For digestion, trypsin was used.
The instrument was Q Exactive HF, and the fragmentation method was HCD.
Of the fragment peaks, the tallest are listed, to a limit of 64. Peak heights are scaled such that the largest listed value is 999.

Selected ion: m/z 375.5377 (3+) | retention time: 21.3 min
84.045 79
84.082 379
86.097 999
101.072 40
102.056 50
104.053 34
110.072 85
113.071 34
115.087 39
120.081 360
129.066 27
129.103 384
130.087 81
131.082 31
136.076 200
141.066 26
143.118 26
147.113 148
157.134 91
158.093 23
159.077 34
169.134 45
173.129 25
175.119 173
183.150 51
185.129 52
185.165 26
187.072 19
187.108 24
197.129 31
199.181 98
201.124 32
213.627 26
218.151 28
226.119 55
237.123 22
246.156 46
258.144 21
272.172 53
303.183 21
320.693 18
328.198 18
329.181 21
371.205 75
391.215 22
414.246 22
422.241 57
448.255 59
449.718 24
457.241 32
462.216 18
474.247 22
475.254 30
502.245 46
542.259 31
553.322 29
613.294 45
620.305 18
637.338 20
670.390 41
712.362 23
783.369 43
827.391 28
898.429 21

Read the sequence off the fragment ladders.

The neutral mass calculated from the precursor m/z 375.5377 and charge 3+ is 1123.591 Da.

y ladder, starting at 19.018 for water plus a proton, read from the C-terminus:
y1 147.113: +128.095 = K
y? 542.259: +395.146 = a gap (residues unknown)
y? 613.294: +71.035 = A
y? 712.362: +99.068 = V
y? 827.391: +115.029 = D
y? 898.429: +71.038 = A
Subtract the last y ion from the whole peptide (MH+): 226.17 = tentatively L/I + L/I

So far the sequence reads [226.17]ADVA[395.146]K, with masses in place of the unread parts.

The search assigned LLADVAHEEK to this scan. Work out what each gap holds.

226.17 Da is LL, whose residues add up to 226.168.
395.146 Da is HEE, whose residues add up to 395.144.
Peptide mass: 1123.587 Da (calculated).

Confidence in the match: secure, 99%
Assignments: imm(E-H2O) = 84.045, imm(K-NH3) = 84.082, imm(L/I) = 86.097, imm(E) = 102.056, imm(H) = 110.072, y1-H2O = 129.103, y1-NH3 = 130.087, y1 = 147.113, a2 = 199.181, y2-H2O = 258.144, y8++ = 449.718, y4 = 542.259, y5 = 613.294, y6 = 712.362, y7 = 827.391, y8 = 898.429